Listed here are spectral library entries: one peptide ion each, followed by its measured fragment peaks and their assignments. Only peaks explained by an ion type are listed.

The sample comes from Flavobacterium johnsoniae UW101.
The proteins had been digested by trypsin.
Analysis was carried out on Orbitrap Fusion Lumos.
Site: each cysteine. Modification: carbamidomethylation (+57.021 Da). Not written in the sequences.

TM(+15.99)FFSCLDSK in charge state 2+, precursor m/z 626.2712
120.080	80	immonium F
129.102	123	y1-H2O
130.086	53	y1-NH3
147.112	78	y1
185.092	219	b2-CH4SO
216.133	69	y2-H2O
231.079	80	b2-H2O
234.144	312	y2
248.069	81	internal SC
249.090	580	b2
267.149	68	internal FF-CO
295.142	47	internal FF
332.161	50	b3-CH4SO
349.172	121	y3
396.158	167	b3
462.255	131	y4
476.179	75	internal SCLD
594.274	49	p-CH4SO²⁺
594.776	59	p-CH4SO²⁺ isotope
622.286	107	y5
709.317	454	y6
838.376	74	y7-H2O
856.385	449	y7
985.443	53	y8-H2O
1003.453	999	y8
Probability correct: 99%

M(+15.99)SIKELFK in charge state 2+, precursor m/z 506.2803
120.080	517	immonium F
129.102	999	y1-H2O
130.085	482	y1-NH3
147.112	942	y1
207.079	203	a2
294.180	245	y2
348.158	208	b3
407.264	312	y3
423.757	195	y7-H2O²⁺
432.763	195	y7²⁺
474.281	609	p-CH4SO²⁺
518.295	200	y4-H2O
536.307	254	y4
587.289	645	b5-H2O
664.400	457	y5
700.371	597	b6-H2O
718.382	196	b6
777.484	249	y6
864.515	281	y7
Probability correct: 99%

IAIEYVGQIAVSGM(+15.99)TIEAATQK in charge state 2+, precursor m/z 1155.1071
185.128	593	b2
243.134	421	internal IE
285.156	241	internal VGQ
293.113	327	internal EY
298.213	350	b3
314.171	512	internal AIE
374.170	240	internal EYV-H2O
376.220	587	y3
392.183	234	internal EYV
406.198	541	internal IEY
427.256	472	b4
429.246	246	y4-H2O
447.258	549	y4
477.235	858	internal AIEY
518.293	546	y5
647.338	618	y6
760.420	321	y7
861.467	258	y8
874.467	441	b8
987.551	233	b9
1001.528	462	y10-CH4SO
1065.524	353	y10
1088.562	832	y11-CH4SO
1152.558	859	y11
1187.628	628	y12-CH4SO
1251.627	614	y12
1258.665	953	y13-CH4SO
1322.662	999	y13
1371.743	259	y14-CH4SO
1435.751	311	y14
1556.824	518	y16-CH4SO
1620.823	563	y16
Probability correct: 99%